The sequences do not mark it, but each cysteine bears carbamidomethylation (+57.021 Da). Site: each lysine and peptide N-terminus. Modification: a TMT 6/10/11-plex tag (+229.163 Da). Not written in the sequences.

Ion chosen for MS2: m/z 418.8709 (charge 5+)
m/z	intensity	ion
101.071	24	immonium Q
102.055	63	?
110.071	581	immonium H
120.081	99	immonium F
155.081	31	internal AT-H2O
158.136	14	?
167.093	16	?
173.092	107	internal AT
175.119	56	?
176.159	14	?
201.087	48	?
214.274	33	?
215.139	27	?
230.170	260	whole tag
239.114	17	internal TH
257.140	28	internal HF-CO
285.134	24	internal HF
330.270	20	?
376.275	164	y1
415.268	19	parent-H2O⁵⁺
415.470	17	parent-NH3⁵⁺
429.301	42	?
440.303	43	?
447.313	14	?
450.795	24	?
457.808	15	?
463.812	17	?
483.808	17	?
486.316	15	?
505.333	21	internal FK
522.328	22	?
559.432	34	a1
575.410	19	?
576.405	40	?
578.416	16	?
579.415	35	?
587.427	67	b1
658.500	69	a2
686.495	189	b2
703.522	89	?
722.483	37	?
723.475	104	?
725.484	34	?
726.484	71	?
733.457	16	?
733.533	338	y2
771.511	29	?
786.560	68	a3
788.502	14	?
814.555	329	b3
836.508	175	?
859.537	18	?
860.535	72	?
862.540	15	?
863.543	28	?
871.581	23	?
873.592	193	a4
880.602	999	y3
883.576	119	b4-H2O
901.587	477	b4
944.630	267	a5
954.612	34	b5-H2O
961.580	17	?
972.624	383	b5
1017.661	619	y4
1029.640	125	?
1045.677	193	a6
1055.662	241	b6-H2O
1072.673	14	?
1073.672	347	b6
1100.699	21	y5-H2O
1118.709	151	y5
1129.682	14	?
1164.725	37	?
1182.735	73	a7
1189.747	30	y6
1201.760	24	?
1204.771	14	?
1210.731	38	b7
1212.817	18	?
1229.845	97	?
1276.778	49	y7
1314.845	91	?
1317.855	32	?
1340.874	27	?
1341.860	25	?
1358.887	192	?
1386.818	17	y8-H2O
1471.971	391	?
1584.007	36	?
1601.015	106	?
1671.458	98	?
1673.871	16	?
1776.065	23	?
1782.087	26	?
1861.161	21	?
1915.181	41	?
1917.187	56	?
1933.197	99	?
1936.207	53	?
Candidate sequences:
- KVQSATHFKK | 0.99
PTMs: only the fixed ones
Error: -0.1 ppm
Share of listed intensity explained: 69%
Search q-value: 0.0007
Precursor neutral mass: 2089.318 Da
Residues whose order the peaks leave open: none

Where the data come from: Species of origin: Homo sapiens. Sample details: material: esophageal biopsy; multiplexed: Barrett's esophagus, paired adjacent normal and non-Barrett's control biopsies. Digest: trypsin. Source instrument: Q Exactive HF-X. Peaks come from MaxQuant's processed lists, in which most multiply charged fragments are given as 1+.